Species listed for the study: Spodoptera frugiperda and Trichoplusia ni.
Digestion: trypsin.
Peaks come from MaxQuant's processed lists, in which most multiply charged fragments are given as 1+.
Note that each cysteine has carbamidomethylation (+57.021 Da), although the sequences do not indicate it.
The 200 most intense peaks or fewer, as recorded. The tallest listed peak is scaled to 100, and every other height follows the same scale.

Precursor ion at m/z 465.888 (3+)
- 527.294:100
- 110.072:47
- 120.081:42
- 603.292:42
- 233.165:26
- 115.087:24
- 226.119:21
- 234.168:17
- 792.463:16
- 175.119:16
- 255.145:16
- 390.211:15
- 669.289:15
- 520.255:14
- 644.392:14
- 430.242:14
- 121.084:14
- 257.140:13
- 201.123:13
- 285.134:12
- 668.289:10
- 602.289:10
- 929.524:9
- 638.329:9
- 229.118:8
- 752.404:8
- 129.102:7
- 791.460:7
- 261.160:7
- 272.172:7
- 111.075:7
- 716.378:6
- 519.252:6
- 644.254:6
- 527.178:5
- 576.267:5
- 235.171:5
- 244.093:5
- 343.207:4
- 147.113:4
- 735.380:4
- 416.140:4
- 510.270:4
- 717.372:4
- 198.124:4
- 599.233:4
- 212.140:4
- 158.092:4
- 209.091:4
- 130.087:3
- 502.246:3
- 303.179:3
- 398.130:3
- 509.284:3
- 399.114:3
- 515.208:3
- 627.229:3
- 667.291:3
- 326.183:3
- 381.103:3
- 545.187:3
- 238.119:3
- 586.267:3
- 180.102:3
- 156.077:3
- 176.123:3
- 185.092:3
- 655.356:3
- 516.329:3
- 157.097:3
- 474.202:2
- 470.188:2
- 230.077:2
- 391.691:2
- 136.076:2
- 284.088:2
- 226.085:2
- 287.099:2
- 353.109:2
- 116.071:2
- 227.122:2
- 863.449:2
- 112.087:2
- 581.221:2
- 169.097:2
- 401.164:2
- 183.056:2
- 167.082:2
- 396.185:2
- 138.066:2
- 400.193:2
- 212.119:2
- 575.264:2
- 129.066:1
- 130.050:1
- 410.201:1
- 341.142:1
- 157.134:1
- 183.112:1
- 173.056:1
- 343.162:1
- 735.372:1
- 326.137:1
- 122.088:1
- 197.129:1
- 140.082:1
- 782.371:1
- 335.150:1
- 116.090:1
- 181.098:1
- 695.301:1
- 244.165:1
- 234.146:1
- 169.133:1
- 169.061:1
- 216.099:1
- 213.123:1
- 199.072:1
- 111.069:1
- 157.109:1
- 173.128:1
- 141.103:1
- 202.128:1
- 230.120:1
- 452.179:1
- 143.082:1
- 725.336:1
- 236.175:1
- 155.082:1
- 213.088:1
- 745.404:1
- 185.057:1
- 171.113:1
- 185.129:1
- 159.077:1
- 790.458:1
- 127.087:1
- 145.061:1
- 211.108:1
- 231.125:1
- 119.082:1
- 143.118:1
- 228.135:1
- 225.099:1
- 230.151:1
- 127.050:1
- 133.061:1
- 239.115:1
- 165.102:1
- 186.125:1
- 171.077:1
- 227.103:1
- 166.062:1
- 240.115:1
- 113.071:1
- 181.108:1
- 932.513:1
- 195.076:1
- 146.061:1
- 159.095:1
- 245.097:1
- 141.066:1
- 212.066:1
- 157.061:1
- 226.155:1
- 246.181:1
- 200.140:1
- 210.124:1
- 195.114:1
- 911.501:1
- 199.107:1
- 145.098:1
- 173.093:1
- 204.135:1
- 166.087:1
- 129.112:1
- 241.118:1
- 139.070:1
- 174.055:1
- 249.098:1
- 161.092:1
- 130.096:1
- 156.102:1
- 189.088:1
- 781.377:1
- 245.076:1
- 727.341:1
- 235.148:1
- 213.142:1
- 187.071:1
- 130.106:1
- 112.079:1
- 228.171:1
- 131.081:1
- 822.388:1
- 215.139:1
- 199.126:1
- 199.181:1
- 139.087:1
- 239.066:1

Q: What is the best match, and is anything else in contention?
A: VEGDNEPQPSAPR
Est. probability: 0.99
Alternative assignments: none

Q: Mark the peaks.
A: 112.087 imm R-NH3 | 129.112 imm R | 157.109 y1-H2O | 158.092 y1-NH3 | 159.095 y1-NH3+i | 175.119 y1 | 176.123 y1+i | 201.123 a2 | 202.128 a2+i | 211.108 b2-H2O | 229.118 b2 | 230.120 b2+i | 255.145 y2-NH3 | 272.172 y2 | 287.099 internal-GDN | 326.183 y3-NH3 | 343.207 y3 | 401.164 b4 | 410.201 internal-PQPS | 416.140 internal-EGDN | 430.242 y4 | 509.284 y5-H2O | 510.270 y5-NH3 | 515.208 b5 | 527.294 y5 | 575.264 y11-H2O²⁺ | 627.229 b6-NH3 | 638.329 y6-NH3 | 644.254 b6 | 655.356 y6 | 735.380 y7-NH3 | 752.404 y7 | 863.449 y8-H2O

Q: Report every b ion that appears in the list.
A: b2, b4, b5 and b6.

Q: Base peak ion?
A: What appears at m/z 527.294 is y5, namely the last 5 residues (PSAPR), charge 1+.

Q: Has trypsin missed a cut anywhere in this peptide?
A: The peptide contains none.

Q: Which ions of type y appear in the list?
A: y1, y2, y3, y4, y5, y6 and y7.